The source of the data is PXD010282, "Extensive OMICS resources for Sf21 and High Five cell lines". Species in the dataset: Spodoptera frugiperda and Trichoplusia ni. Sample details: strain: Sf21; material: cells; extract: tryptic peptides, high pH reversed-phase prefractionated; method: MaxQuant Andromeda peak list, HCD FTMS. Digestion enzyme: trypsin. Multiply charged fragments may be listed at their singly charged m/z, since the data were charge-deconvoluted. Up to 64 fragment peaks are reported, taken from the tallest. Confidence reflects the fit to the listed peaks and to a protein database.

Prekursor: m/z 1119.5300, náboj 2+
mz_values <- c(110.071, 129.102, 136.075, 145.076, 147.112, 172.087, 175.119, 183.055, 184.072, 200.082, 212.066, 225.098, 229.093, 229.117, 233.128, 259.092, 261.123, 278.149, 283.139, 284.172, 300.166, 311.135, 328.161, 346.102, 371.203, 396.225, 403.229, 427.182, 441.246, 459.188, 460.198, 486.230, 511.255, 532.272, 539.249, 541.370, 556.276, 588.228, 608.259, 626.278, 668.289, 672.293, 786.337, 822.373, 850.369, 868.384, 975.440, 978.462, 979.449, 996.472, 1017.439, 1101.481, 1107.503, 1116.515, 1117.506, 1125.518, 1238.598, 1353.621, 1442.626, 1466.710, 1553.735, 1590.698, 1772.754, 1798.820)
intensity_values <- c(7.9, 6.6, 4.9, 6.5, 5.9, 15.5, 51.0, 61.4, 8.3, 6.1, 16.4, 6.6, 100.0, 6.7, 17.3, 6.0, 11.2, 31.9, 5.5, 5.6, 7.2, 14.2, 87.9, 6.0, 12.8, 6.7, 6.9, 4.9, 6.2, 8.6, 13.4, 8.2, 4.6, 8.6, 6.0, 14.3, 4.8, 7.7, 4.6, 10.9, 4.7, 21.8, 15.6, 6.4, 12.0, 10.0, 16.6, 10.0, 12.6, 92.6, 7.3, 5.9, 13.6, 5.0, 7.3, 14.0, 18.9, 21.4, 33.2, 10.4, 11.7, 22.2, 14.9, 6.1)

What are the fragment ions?
147.11 y1; 284.17 y2; 371.20 y3; 486.23 y4; 672.29 y6; 786.34 y7; 996.47 y9; 1125.52 y10; 1238.60 y11; 1353.62 y12; 1466.71 y13; 1553.74 y14; 229.09 b2; 328.16 b3; 441.25 b4; 556.28 b5; 129.10 y1-H2O; 978.46 y9-H2O; 979.45 y9-NH3; 1107.50 y10-H2O; 212.07 b2-NH3; 311.14 b3-NH3; 539.25 b5-NH3; 668.29 b6-NH3; 300.17 a3; 225.10 int SH; 229.12 int LD; 626.28 int PLNGED; 110.07 Imm-H

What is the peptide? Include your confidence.
NNVLDESLDLEPLNGEDSHK (0.99)

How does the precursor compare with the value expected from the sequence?
The theoretical m/z is 1119.5297, which gives an error of +0.3 ppm.